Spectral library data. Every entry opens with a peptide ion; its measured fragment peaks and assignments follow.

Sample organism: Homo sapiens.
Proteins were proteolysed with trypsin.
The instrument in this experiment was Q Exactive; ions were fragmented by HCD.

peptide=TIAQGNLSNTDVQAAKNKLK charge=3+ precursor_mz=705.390
101.071=96 (immonium Q)
129.102=77 (y1-H2O)
172.071=37 (int. GN)
183.076=52
187.144=1000 (a2)
200.103=110 (int. AQ)
215.139=350 (b2)
228.134=42 (int. NL)
260.196=39 (y2)
283.103=41
286.176=68 (b3)
477.249=37
484.250=37
502.333=63 (y4)
525.303=35
630.428=59 (y5)
665.377=49 (y12++)
701.465=63 (y6)
708.892=165 (y13++)
765.434=72 (y14++)
772.502=94 (y7)
808.947=34
822.455=54 (y15++)
841.959=37 (y16-H2O++)
842.454=74 (y16-NH3++)
850.965=299 (y16++)
857.472=35
857.974=50
883.535=40 (y8-NH3)
900.561=79 (y8)
906.483=126 (y17-NH3++)
914.994=54 (y17++)
932.996=46
942.004=88 (y18-NH3++)
950.513=259 (y18++)
999.628=79 (y9)
1114.655=63 (y10)
1215.704=64 (y11)
1329.745=63 (y12)
1416.777=107 (y13)
Probability: 99%

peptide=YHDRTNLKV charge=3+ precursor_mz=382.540
110.071=363 (immonium H)
118.086=168 (y1)
119.049=87
129.102=1000
130.086=77
136.075=909 (immonium Y)
147.112=81
166.061=105
175.119=67
228.113=87
229.154=47 (y2-NH3)
246.181=59 (y2)
273.134=108 (a2)
284.102=136
301.129=217 (b2)
312.645=163
328.185=146 (y8+++)
355.190=195
369.188=94
373.708=53
394.177=190 (b6++)
423.246=59 (y7++)
433.234=251
436.721=75
442.239=307
450.719=75 (b7++)
487.224=105 (int. DRTN)
491.773=121 (y8++)
501.240=75
523.771=136
572.314=151
600.306=108
624.283=119
666.319=147
709.371=206
728.402=141
737.367=139
746.412=89
787.346=201 (b6)
872.434=109
Probability: 99%

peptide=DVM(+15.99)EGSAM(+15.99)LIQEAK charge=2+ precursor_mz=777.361
129.102=492 (y1-H2O)
147.112=412 (y1)
169.097=189
187.107=638 (a2)
215.102=475 (b2)
218.149=407 (y2)
244.165=316
259.074=211 (int. M(+15.99)E-H2O)
277.085=586 (int. M(+15.99)E)
298.139=196 (b3-CH4SO)
329.181=237 (y3-H2O)
334.106=185 (int. M(+15.99)EG)
347.192=257 (y3)
362.137=641 (b3)
457.239=214 (y4-H2O)
458.224=302 (y4-NH3)
475.250=670 (y4)
588.333=402 (y5)
699.383=201
700.367=257
700.700=283
701.417=346 (y6)
714.376=427
770.419=276
785.391=218
848.452=304 (y7)
855.492=274 (y8-CH4SO)
856.424=291
883.506=193
919.490=408 (y8)
942.521=257 (y9-CH4SO)
999.544=644 (y10-CH4SO)
1001.518=665
1006.518=354 (y9)
1020.566=210
1050.048=215
1063.541=1000 (y10)
1128.587=472 (y11-CH4SO)
1174.570=185 (y11-H2O)
1192.584=574 (y11)
Probability: 99%

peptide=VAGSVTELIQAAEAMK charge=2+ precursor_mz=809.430
120.081=119
129.102=210 (y1-H2O)
130.086=88 (y1-NH3)
136.075=83
143.118=389 (a2)
147.113=168 (y1)
171.113=540 (b2)
201.123=86 (int. VT)
216.097=105 (int. AGS)
226.118=182
228.134=237 (b3)
231.097=144 (int. TE)
269.161=149
270.145=159
272.124=96 (int. AAE)
278.153=151 (y2)
287.171=140 (a4)
297.155=790 (b4-H2O)
315.166=388 (b4)
344.181=190 (int. TEL)
349.190=242 (y3)
368.228=128
380.192=112
386.239=144
396.224=172 (b5-H2O)
398.202=98
478.232=259 (y4)
527.246=87
549.269=313 (y5)
620.306=426 (y6)
730.350=110 (y7-H2O)
731.336=233 (y7-NH3)
748.364=527 (y7)
861.447=707 (y8)
974.532=591 (y9)
1103.574=438 (y10)
1204.622=1000 (y11)
1303.690=198 (y12)
1447.740=145 (y14)
1448.747=165 (y14 13C)
Probability: 99%

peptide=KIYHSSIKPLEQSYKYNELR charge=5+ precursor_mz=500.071
101.071=107 (immonium Q)
110.071=401 (immonium H)
115.087=128
129.102=1000
130.065=111
136.075=422 (immonium Y)
147.113=88
159.092=95
175.119=115 (y1)
200.139=86
201.123=108 (int. SI)
229.118=97
249.147=170
251.150=198
263.144=88 (b4-NH3++)
288.203=193 (y2)
346.244=122
411.726=79 (y6++)
417.245=100 (y3)
459.328=130
493.062=95
493.262=175 (y7++)
496.665=106 (precursor-NH3^5)
496.866=140 (precursor-NH3^5 13C)
530.365=145
531.288=251 (y4)
536.774=100 (y8++)
586.253=112
592.292=151 (y9-NH3++)
613.310=86
636.829=171
665.324=91 (y10++)
694.350=351 (y5)
698.360=81 (b6-H2O)
700.859=100
759.397=144
770.392=293 (y12++)
771.326=177
822.445=145 (y6)
886.359=206
Probability: 99%